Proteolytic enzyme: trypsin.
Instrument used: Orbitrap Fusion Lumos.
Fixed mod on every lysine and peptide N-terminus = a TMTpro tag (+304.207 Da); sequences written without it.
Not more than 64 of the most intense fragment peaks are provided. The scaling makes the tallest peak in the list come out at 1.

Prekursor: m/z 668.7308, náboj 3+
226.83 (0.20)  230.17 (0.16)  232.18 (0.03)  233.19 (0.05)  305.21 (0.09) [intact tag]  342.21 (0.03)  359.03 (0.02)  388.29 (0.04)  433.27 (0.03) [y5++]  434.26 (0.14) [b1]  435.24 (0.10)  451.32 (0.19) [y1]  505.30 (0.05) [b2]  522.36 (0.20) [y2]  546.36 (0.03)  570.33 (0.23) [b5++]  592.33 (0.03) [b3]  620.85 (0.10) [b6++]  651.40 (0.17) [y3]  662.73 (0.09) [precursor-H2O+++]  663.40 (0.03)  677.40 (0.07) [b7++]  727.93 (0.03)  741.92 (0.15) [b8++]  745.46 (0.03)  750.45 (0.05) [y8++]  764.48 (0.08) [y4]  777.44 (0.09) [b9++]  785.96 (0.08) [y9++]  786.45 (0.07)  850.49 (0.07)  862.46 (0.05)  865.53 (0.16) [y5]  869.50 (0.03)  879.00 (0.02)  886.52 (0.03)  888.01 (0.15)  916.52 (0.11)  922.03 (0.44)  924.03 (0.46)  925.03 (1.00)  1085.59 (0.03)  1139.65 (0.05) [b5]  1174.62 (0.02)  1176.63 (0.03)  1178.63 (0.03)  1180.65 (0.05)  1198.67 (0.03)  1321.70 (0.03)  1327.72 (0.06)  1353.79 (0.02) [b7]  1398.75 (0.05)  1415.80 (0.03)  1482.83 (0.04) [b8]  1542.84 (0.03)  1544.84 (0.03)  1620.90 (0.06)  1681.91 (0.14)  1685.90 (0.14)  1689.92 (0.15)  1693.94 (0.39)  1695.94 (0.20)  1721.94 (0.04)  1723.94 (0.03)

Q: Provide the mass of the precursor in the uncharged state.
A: The expression (m/z − 1.00728) × 3 evaluates to 2003.171 Da.

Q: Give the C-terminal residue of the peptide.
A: Lysine (K).

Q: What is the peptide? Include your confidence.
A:
  EASKDTLQ(+0.98)AK (high)

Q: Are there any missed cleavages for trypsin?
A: 1, namely after K4.